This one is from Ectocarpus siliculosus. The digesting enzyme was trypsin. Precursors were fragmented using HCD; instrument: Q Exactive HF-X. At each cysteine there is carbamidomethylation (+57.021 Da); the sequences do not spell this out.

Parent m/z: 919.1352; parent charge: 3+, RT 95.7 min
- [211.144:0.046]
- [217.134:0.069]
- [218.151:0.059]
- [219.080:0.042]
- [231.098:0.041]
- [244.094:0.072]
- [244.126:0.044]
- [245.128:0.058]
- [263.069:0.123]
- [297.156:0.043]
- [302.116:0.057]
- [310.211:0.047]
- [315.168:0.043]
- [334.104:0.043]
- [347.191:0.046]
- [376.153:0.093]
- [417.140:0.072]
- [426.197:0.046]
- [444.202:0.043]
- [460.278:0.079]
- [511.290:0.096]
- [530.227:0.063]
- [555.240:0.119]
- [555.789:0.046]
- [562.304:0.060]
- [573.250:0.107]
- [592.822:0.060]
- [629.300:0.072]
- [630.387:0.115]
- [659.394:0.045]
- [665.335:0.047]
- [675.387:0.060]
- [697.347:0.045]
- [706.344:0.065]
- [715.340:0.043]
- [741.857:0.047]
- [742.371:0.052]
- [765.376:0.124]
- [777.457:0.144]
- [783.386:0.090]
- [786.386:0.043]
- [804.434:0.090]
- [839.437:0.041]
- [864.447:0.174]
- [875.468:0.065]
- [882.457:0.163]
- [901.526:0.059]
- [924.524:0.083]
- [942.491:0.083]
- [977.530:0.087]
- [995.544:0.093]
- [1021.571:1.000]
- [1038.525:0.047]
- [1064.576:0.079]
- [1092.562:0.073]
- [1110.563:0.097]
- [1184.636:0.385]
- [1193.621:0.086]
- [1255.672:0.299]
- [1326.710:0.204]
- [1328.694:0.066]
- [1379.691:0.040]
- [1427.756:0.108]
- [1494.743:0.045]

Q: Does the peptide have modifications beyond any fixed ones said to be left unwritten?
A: Yes, this peptide carries oxidation on M11.

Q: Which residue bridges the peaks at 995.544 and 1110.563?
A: The gap amounts to 115.019; the matching residue is aspartate (D) at residue mass 115.027.

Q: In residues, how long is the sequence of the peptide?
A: Length: 25 residues.

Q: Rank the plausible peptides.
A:
- EEGKEPIVLDM[+15.9949]ATAAYPFFGLLEAK [0.99]

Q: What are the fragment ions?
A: 211.144 is internal PI, 217.134 is internal PF-CO, 218.151 is y2+, 219.080 is internal M[+15.9949]A, 231.098 is a2+, 245.128 is internal PF, 263.069 is internal DM[+15.9949], 297.156 is internal EGK-H2O, 310.211 is internal PIV, 315.168 is internal EGK, 334.104 is internal DM[+15.9949]A, 347.191 is y3+, 376.153 is internal LDM[+15.9949], 426.197 is b4-H2O+, 444.202 is b4+, 460.278 is y4+, 511.290 is y9++, 555.240 is b5-H2O+, 555.789 is b10++, 562.304 is internal PFFGL, 573.250 is b5+, 592.822 is y10++, 629.300 is b11++, 630.387 is y6+, 675.387 is internal PFFGLL, 706.344 is b13-H2O++, 715.340 is b13++, 741.857 is b14-H2O++, 765.376 is b7-H2O+, 777.457 is y7+, 783.386 is b7+, 786.386 is b15++, 864.447 is b8-H2O+, 882.457 is b8+, 924.524 is y8+, 977.530 is b9-H2O+, 995.544 is b9+, 1021.571 is y9+, 1092.562 is b10-H2O+, 1110.563 is b10+, 1184.636 is y10+, 1255.672 is y11+, 1326.710 is y12+, 1427.756 is y13+

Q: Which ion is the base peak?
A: m/z 1021.571 = y9+; the last 9 residues (PFFGLLEAK), charge 1+.

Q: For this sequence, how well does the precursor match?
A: From the calculated m/z, 919.1348, an error of +0.4 ppm follows.

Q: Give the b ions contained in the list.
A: b4, b5, b7, b8, b9, b10, b11, b13 and b15.

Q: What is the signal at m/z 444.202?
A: For m/z 444.202, the assignment is b4+: the first 4 residues (EEGK), charge 1+.